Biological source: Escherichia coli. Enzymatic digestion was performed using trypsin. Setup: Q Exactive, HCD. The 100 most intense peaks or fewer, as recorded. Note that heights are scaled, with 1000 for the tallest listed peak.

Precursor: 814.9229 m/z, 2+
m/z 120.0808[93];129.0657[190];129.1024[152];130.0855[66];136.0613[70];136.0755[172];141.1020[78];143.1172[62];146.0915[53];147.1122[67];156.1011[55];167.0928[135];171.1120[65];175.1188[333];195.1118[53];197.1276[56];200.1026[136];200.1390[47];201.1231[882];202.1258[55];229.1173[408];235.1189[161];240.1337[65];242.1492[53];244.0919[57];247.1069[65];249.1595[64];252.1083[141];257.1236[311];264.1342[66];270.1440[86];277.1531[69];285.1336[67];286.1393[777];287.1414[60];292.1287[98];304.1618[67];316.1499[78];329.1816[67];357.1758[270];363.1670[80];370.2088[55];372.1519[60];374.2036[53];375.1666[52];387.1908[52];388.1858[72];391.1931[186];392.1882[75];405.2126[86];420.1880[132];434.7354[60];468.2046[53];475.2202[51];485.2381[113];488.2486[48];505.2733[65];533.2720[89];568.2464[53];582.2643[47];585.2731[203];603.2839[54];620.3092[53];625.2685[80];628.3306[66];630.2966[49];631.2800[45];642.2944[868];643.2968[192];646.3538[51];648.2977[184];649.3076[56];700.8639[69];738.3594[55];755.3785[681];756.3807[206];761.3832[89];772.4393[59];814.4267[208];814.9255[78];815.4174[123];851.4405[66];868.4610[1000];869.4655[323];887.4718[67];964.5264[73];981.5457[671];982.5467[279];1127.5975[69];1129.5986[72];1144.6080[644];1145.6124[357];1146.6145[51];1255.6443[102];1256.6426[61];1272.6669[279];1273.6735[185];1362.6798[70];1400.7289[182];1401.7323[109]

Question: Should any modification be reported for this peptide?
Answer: Modified: yes (carbamidomethylation on H11).

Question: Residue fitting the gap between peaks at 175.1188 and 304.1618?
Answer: The observed gap, 129.0430, agrees with the residue mass of glutamate (E), 129.0426.

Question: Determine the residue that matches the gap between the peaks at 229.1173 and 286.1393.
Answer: The gap is 57.0220, which matches glycine (G), residue mass 57.0215.

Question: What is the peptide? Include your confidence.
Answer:
- DIGAQYIIIGH[Carbamidomethyl]SER (90%)

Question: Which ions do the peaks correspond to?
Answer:
- int. GA, 129.0657
- imm Y, 136.0755
- int. IG-CO, 143.1172
- int. IG, 171.1120
- y1, 175.1188
- int. AQ, 200.1026
- a2, 201.1231
- a2 isotope, 202.1258
- b2, 229.1173
- int. IGA, 242.1492
- int. YI-CO, 249.1595
- int. GH[Carbamidomethyl], 252.1083
- int. GAQ, 257.1236
- int. QY-CO, 264.1342
- int. YI, 277.1531
- b3, 286.1393
- b3 isotope, 287.1414
- int. QY, 292.1287
- y2, 304.1618
- a4, 329.1816
- b4, 357.1758
- int. AQY, 363.1670
- int. IGAQ, 370.2088
- y3, 391.1931
- int. QYI, 405.2126
- int. GAQY, 420.1880
- y7 2+, 434.7354
- b5-NH3, 468.2046
- b5, 485.2381
- y4-NH3, 568.2464
- y4, 585.2731
- y5-NH3, 625.2685
- y10-NH3 2+, 628.3306
- y5, 642.2944
- y5 isotope, 643.2968
- b6, 648.2977
- y12 2+, 700.8639
- y6, 755.3785
- y6 isotope, 756.3807
- b7, 761.3832
- p 2+, 814.9255
- y7-NH3, 851.4405
- y7, 868.4610
- y7 isotope, 869.4655
- y8-NH3, 964.5264
- y8, 981.5457
- y8 isotope, 982.5467
- y9, 1144.6080
- y9 isotope, 1145.6124
- y9 2nd isotope, 1146.6145
- y10-NH3, 1255.6443
- y10-NH3 isotope, 1256.6426
- y10, 1272.6669
- y10 isotope, 1273.6735
- y12, 1400.7289
- y12 isotope, 1401.7323

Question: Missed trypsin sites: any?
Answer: Count: 0.